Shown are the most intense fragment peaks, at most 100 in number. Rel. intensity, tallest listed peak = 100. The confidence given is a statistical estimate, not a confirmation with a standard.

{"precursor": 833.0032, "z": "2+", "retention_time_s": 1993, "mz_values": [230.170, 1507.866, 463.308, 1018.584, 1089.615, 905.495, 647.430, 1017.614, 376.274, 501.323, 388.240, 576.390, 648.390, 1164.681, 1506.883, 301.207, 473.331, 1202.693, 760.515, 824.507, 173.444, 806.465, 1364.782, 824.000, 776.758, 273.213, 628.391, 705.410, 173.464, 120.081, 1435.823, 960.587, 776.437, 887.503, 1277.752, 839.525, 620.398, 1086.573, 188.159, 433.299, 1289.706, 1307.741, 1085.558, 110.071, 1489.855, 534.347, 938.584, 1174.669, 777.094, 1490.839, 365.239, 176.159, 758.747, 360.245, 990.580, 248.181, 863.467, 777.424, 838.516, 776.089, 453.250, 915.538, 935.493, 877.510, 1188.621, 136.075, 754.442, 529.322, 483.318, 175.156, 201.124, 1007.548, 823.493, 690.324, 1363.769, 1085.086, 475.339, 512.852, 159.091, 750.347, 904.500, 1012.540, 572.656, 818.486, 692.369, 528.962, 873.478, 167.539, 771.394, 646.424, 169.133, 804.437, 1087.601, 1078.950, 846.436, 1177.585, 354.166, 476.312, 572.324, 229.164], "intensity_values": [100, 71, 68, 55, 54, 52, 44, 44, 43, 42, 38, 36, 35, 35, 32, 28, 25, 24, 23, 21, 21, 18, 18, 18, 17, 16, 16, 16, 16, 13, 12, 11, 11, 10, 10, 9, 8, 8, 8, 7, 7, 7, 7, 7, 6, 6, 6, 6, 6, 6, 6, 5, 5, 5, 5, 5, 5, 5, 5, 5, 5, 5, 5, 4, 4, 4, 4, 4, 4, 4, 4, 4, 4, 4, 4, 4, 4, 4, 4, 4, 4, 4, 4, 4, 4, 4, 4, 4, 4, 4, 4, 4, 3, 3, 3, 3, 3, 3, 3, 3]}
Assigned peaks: 376.274 y1, 463.308 y2, 576.390 y3, 647.430 y4, 760.515 y5, 960.587 y7, 1017.614 y8, 1164.681 y9, 1277.752 y10, 1364.782 y11, 301.207 b1, 388.240 b2, 501.323 b3, 648.390 b4, 705.410 b5, 905.495 b7, 1018.584 b8, 1089.615 b9, 1202.693 b10, 483.318 b3-H2O, 273.213 a1, 360.245 a2, 473.331 a3, 620.398 a4, 990.580 a8, 824.000 precursor-H2O++, 201.124 SL internal, 120.081 immonium F, 230.170 tag ion, 824.507 precursor-H2O++ iso1
Proposed peptide: (tmt)-ASLFGEALAISK(tmt)
Confidence in the match: almost certain
Could also be: nothing close
PTMs: a TMT 6/10/11-plex tag on the N-terminus and a TMT 6/10/11-plex tag on K12
Mass error: +0.2 ppm
Explained intensity: 64%
Bond coverage: 10 of 11
Residues the ladder does not order: E6-A7

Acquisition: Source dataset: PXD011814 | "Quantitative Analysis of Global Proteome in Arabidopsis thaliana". Organism(s): Arabidopsis thaliana. Sample details: material: seedling. Proteins were subjected to digestion with trypsin. Note that the data were acquired on Q Exactive with HCD fragmentation.